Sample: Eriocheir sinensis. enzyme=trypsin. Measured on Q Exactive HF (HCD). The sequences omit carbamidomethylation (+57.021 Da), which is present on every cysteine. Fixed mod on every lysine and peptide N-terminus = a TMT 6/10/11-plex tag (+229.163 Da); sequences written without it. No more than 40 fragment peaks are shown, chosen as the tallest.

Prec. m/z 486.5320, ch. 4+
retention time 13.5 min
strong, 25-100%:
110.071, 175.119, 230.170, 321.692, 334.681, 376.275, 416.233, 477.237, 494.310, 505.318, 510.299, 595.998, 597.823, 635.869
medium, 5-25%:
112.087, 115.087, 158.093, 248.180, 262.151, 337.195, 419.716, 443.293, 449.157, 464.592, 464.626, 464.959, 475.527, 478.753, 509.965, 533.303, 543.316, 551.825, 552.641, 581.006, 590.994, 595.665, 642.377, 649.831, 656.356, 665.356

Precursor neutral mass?
Subtract 1.00728 from the m/z and multiply the result by 4: 1942.099 Da.

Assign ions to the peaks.
175.119 (y1+ +R), 494.310 (y7++), 551.825 (y8++ +D), 635.869 (y10++ +PA), 509.965 (y12+++ +TR), 416.233 (b2+ +GE), 337.195 (b4++ +TR), 478.753 (b7++ +PAD), 552.641 (b12+++), 158.093 (y1-NH3+), 656.356 (b4-NH3+), 112.087 (imm(R-NH3)), 230.170 (tag ion), 510.299 (y12+++ iso1)

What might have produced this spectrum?
GETRPADSKPGTIR
Conf.: almost certain, 99%

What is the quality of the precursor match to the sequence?
Since the calculated m/z is 486.5323, the error works out to -0.7 ppm.

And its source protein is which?
Nucleoside diphosphate kinase (E7CHR6), residues 91 to 104.

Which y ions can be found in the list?
y1, y7, y8, y10 and y12.

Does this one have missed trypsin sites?
None present.